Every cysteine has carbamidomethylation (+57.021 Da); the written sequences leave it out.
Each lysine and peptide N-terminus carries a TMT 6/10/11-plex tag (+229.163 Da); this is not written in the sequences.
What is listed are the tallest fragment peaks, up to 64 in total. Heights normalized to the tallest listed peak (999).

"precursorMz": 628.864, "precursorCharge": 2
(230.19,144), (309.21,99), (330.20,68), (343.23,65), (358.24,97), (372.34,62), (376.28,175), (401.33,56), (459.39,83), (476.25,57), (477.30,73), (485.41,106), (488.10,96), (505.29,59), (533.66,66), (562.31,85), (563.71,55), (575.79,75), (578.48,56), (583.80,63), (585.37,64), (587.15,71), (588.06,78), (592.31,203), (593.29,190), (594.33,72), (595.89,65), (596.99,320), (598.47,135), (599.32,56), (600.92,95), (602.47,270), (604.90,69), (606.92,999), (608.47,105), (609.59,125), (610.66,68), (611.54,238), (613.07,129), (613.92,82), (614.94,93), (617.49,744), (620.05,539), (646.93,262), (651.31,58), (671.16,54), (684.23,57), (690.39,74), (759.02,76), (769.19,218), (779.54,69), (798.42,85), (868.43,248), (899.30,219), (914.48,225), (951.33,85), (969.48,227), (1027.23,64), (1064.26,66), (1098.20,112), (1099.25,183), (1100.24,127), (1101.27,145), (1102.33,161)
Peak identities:
ion	m/z
y4	488.10
y5 +Y	651.31
y6 +F	798.42
y7 +T	899.30
b1 +Q	358.24
b2 +T	459.39
b4 +FY	769.19
b5 +V	868.43
b6 +T	969.48
b6-H2O	951.33
a1	330.20
precursor-H2O++	620.05
Ranked matches:
- QTFYVTLR (confident, 99%)
Elemental formula: C56[13C]4H94N13[15N]O15; Monoisotopic mass: 1255.7128 Da; Neutral mass: 1255.713 Da; Order not fixed by the main ion series: L7-R8

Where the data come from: The sample material stems from Homo sapiens. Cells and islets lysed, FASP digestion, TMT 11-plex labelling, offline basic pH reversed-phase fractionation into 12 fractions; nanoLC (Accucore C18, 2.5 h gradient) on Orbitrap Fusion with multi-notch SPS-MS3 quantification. Sample conditions: run type: fraction series; material: hiPSC-derived pancreatic endocrine cells and adult pancreatic islets (mixed in TMT pool); extract: basic pH reversed-phase peptide fraction. Cleaved with trypsin. Mass spectrometer Orbitrap Fusion, fragmentation CID. Fragment tolerance: 0.5 m/z.